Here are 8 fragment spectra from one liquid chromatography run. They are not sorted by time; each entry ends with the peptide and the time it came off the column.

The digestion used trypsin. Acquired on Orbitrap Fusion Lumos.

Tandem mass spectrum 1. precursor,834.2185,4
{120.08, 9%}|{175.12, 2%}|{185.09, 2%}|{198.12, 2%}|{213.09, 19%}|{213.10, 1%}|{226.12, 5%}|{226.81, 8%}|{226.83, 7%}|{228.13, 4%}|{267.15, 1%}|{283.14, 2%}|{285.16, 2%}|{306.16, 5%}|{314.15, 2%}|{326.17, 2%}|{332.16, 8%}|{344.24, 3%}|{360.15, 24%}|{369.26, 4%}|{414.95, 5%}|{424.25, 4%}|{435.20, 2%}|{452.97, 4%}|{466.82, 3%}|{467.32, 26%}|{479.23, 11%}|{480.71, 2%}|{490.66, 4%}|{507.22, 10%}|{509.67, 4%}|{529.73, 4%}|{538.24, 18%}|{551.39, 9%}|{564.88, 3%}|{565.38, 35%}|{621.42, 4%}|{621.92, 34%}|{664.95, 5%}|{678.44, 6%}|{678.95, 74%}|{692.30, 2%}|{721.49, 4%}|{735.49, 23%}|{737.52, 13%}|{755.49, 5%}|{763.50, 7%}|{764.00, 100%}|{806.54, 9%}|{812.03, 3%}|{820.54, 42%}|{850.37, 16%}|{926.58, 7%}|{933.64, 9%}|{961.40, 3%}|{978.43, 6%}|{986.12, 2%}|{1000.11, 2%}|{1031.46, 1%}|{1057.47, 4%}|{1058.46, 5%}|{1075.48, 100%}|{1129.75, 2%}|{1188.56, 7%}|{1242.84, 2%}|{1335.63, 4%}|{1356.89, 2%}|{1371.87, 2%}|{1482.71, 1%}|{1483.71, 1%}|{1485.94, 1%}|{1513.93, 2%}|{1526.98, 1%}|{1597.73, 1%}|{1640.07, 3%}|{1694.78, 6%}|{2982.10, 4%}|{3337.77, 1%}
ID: [+304.2071]-K[+304.2071]PVPVLNIGLPDFFIPQGTQEEMR - very strong
Assignments: 764.00 = b9++, 1075.48 = y9, 678.95 = b7++, 820.54 = b10++, 565.38 = b5++, 621.92 = b6++, 467.32 = b3++, 360.15 = internal PDF, 735.49 = b8++, 213.09 = internal PD, 538.24 = y9++, 850.37 = y7, 737.52 = b1, 507.22 = internal PDFF, 933.64 = b3, 120.08 = Imm-F, 926.58 = b12++, 1188.56 = y10, 978.43 = y8, 1694.78 = y14, 306.16 = y2, 1058.46 = y9-NH3, 755.49 = b9-NH3++, 226.12 = internal PQ, 369.26 = b1++, 529.73 = y9-NH3++, 1057.47 = y9-H2O, 1335.63 = y11, 228.13 = internal LN, 424.25 = internal PVLN, 812.03 = b10-NH3++, 961.40 = y8-NH3, 1640.07 = b10, 480.71 = y8-H2O++, 435.20 = y3, 692.30 = y5, 198.12 = internal PQ-CO, 1129.75 = b5, 185.09 = internal PD-CO, 1000.11 = b13++, 175.12 = y1, 1356.89 = b7, 283.14 = internal PQG, 1242.84 = b6, 326.17 = internal LPD, 285.16 = internal NIG, 1526.98 = b9, 1483.71 = y12 13C, 1482.71 = y12, 1597.73 = y13
RT: 91.5 min

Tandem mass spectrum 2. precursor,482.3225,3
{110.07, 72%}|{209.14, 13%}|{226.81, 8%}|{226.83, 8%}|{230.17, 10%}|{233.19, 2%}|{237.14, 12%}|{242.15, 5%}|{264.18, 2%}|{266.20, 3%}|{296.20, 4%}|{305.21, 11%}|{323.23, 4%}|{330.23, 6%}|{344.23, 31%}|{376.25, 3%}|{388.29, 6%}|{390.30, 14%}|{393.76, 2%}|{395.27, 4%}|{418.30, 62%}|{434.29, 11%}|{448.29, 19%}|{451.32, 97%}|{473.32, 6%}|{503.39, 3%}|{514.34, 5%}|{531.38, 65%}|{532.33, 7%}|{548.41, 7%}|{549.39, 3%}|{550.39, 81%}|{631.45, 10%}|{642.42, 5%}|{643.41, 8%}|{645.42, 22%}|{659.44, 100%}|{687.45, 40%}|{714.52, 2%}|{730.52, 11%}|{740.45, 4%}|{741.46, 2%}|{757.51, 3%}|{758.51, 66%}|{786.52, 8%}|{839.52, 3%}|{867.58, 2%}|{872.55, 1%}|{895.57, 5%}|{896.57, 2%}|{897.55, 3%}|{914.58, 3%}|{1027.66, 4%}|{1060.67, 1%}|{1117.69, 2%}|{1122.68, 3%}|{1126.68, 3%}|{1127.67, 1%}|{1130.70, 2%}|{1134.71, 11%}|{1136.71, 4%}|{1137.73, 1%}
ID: [+304.2071]-IIQVHVK[+304.2071] - very strong
Assignments: 659.44 = b3, 451.32 = y1, 550.39 = y2, 110.07 = Imm-H, 758.51 = b4, 531.38 = b2, 418.30 = b1, 687.45 = y3, 344.23 = y3++, 448.29 = b5++, 390.30 = a1, 209.14 = internal VH-CO, 237.14 = internal VH, 434.29 = y1-NH3, 730.52 = a4, 305.21 = tag ion, 631.45 = a3, 786.52 = y4, 514.34 = y6++, 242.15 = internal IQ, 642.42 = b3-NH3, 895.57 = b5, 1027.66 = y6, 503.39 = a2, 897.55 = y5-NH3, 914.58 = y5, 393.76 = y4++, 867.58 = a5
RT: 60.2 min

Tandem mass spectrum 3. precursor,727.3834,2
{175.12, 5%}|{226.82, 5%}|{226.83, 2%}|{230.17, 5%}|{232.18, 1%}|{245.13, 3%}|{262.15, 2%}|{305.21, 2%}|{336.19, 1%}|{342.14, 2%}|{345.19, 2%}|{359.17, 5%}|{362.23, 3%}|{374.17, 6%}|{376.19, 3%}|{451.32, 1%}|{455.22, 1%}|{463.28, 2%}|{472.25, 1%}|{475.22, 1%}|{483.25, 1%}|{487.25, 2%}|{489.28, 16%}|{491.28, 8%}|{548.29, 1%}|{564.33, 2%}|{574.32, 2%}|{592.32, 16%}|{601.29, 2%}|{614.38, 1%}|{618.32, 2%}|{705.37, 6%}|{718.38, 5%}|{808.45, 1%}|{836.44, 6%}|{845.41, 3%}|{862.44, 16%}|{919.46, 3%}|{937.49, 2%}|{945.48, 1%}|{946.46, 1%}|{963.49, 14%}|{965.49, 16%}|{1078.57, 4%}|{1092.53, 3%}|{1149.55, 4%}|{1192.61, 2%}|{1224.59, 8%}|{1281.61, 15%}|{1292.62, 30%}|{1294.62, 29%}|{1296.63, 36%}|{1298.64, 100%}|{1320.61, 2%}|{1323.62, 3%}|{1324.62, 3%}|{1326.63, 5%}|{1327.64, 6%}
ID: [+304.2071]-GETPFEINSR - very strong
Assignments: 489.28 = y4, 965.49 = b6, 592.32 = b3, 862.44 = y7, 963.49 = y8, 491.28 = b2, 374.17 = internal PFE, 836.44 = b5, 718.38 = prec-H2O++, 359.17 = y3-NH3, 175.12 = y1, 1078.57 = b7, 845.41 = y7-NH3, 376.19 = y3, 1092.53 = y9, 245.13 = y2-NH3, 362.23 = b1, 574.32 = b3-H2O, 937.49 = a6, 463.28 = a2, 618.32 = y5, 262.15 = y2, 1192.61 = b8, 564.33 = a3, 601.29 = y5-NH3, 487.25 = internal PFEI, 305.21 = tag ion, 808.45 = a5, 945.48 = y8-H2O, 946.46 = y8-NH3, 475.22 = internal ETPF, 472.25 = y4-NH3
RT: 55.5 min

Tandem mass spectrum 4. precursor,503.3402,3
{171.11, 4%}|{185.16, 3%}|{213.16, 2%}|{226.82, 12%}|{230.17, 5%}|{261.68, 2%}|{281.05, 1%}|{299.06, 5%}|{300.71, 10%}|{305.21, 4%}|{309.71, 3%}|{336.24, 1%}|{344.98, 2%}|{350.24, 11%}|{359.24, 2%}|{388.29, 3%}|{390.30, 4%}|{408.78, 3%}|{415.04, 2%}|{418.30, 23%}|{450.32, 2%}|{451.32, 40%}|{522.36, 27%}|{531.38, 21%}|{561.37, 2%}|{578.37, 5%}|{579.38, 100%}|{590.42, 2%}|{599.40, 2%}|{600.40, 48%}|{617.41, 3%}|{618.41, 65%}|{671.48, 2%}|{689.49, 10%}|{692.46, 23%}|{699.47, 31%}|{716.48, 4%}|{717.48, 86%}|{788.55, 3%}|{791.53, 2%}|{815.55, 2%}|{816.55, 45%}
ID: [+304.2071]-LISVVLGAK[+304.2071] - very strong
Assignments: 579.38 = y3, 717.48 = b4, 618.41 = b3, 600.40 = b3-H2O, 816.55 = b5, 451.32 = y1, 699.47 = b4-H2O, 522.36 = y2, 692.46 = y4, 418.30 = b1, 531.38 = b2, 689.49 = a4, 390.30 = a1, 171.11 = internal LG, 305.21 = tag ion, 185.16 = internal VL-CO, 788.55 = a5, 791.53 = y5, 561.37 = y3-H2O, 213.16 = internal VL, 261.68 = y2++, 590.42 = a3
RT: 88.1 min

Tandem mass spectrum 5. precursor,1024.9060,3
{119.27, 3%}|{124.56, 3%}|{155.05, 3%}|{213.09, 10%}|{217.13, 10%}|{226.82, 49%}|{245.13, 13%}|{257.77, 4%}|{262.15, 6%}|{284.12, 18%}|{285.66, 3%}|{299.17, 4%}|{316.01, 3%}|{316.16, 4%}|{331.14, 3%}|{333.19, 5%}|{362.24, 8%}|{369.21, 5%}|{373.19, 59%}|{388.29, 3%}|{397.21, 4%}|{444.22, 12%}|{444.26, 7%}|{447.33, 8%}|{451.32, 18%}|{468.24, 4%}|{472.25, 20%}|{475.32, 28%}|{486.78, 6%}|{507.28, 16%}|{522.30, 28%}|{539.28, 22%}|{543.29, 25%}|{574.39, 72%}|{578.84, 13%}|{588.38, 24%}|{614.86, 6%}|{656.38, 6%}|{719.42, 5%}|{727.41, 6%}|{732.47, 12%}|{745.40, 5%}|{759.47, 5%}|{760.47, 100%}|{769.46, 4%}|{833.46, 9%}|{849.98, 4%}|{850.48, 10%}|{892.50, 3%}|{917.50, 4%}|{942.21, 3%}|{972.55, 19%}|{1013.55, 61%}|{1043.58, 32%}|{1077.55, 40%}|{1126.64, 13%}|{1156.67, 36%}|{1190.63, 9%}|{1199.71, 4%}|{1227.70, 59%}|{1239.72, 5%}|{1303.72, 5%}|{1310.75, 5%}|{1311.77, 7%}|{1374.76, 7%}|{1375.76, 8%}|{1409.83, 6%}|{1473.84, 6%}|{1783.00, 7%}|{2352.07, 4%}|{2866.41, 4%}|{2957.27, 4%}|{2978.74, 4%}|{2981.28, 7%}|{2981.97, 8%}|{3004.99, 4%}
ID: [+304.2071]-GIVWPDAIAPFQVAILPM[+15.9949]NMHK[+304.2071] - very strong
Assignments: 760.47 = b4, 574.39 = b3, 1013.55 = y6-CH4SO, 1227.70 = b9, 373.19 = internal PFQ, 1077.55 = y6, 1156.67 = b8, 1043.58 = b7, 475.32 = b2, 543.29 = internal PFQVA, 588.38 = y2, 539.28 = y6++, 472.25 = internal PFQV, 972.55 = b6, 451.32 = y1, 284.12 = internal PDA, 507.28 = y6-CH4SO++, 245.13 = internal PF, 1126.64 = y7-CH4SO, 444.22 = internal APFQ, 732.47 = a4, 217.13 = internal PF-CO, 213.09 = internal PD, 833.46 = y4, 1190.63 = y7, 447.33 = a2, 362.24 = b1, 1375.76 = y9 13C, 1374.76 = y9, 656.38 = internal PFQVAI, 1409.83 = y10-CH4SO, 1473.84 = y10, 719.42 = y3, 1239.72 = y8-CH4SO, 1303.72 = y8, 397.21 = internal PDAI, 468.24 = internal PDAIA, 316.16 = internal APF, 1199.71 = a9, 299.17 = internal QVA
RT: 91.5 min

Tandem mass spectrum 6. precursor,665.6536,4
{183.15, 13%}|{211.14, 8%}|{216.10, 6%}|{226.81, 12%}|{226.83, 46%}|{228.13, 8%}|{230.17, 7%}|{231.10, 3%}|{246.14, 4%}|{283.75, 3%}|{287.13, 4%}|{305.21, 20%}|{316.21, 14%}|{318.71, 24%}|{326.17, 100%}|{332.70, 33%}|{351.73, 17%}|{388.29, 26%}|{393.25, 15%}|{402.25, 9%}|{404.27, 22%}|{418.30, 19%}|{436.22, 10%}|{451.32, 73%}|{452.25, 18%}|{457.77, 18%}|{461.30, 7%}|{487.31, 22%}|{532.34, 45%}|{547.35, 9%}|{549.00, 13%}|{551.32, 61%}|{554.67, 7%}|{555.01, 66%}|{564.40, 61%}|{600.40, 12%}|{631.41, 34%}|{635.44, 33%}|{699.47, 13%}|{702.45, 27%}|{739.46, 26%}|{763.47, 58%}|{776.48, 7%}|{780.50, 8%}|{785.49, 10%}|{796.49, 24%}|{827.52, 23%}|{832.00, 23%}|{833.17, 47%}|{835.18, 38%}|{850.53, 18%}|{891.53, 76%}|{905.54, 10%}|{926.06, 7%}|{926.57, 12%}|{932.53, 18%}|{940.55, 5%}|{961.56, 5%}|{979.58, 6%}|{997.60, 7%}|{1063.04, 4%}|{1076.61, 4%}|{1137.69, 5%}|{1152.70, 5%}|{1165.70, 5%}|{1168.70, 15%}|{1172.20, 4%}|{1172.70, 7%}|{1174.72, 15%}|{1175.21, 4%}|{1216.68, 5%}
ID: [+304.2071]-INVATELK[+304.2071]NAFSQALK[+304.2071] - very strong
Assignments: 451.32 = y1, 564.40 = y2, 532.34 = b2, 631.41 = b3, 635.44 = y3, 702.45 = b4, 739.46 = b8++, 796.49 = b9++, 832.00 = b10++, 305.21 = tag ion, 418.30 = b1, 932.53 = b6, 850.53 = y5, 905.54 = b11++, 785.49 = b5-H2O, 776.48 = internal TELK[+304.2071], 997.60 = y6, 979.58 = y12++, 940.55 = b12-NH3++, 287.13 = internal SQA
RT: 90.9 min

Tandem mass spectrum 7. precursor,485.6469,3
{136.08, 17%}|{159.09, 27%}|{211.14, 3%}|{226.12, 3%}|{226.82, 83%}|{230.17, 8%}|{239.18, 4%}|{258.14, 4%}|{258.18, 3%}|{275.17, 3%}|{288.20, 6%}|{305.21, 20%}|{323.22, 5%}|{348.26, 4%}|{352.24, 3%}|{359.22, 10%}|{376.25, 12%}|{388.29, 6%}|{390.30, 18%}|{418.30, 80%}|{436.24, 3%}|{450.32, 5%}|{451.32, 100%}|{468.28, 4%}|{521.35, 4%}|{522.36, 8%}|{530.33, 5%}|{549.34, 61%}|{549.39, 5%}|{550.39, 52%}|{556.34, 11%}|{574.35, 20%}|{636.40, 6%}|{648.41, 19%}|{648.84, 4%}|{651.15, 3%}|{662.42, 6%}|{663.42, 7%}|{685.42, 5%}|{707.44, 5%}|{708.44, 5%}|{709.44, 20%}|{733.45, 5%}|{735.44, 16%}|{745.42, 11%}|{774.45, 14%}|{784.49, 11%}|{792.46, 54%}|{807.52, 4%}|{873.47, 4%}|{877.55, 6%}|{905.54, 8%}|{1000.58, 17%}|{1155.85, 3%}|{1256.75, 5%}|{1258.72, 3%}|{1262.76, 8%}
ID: [+304.2071]-IMVSGLVK[+304.2071] - very strong
Assignments: 451.32 = y1, 418.30 = b1, 549.34 = b2, 792.46 = b5, 550.39 = y2, 305.21 = tag ion, 648.41 = b3, 390.30 = a1, 735.44 = b4, 774.45 = b5-H2O, 905.54 = b6, 877.55 = a6, 707.44 = a4, 521.35 = a2, 807.52 = y5, 258.14 = internal SGL, 352.24 = y4-NH3++
RT: 76.5 min

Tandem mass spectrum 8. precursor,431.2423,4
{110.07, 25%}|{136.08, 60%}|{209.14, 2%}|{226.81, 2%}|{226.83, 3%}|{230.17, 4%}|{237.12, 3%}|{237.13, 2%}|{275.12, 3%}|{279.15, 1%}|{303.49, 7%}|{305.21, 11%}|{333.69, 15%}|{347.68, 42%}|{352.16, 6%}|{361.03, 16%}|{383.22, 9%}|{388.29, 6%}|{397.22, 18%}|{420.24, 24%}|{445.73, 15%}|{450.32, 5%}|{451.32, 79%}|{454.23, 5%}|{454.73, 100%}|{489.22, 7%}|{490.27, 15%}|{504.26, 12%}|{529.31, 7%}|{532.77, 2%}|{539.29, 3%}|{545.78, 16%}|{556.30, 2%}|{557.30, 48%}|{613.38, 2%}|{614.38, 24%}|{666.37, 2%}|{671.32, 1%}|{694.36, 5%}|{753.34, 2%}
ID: [+304.2071]-DHHVDVTYK[+304.2071] - very strong
Assignments: 454.73 = b5++, 451.32 = y1, 136.08 = Imm-Y, 557.30 = b2, 347.68 = b3++, 110.07 = Imm-H, 420.24 = b1, 614.38 = y2, 397.22 = b4++, 545.78 = b7-H2O++, 445.73 = b5-H2O++, 504.26 = b6++, 305.21 = tag ion, 489.22 = internal HHVD, 303.49 = b5+++, 529.31 = a2, 352.16 = internal HVD, 694.36 = b3, 539.29 = b2-H2O, 275.12 = internal HH, 209.14 = internal HV-CO, 666.37 = a3, 237.13 = internal HV, 279.15 = b2++
RT: 39.2 min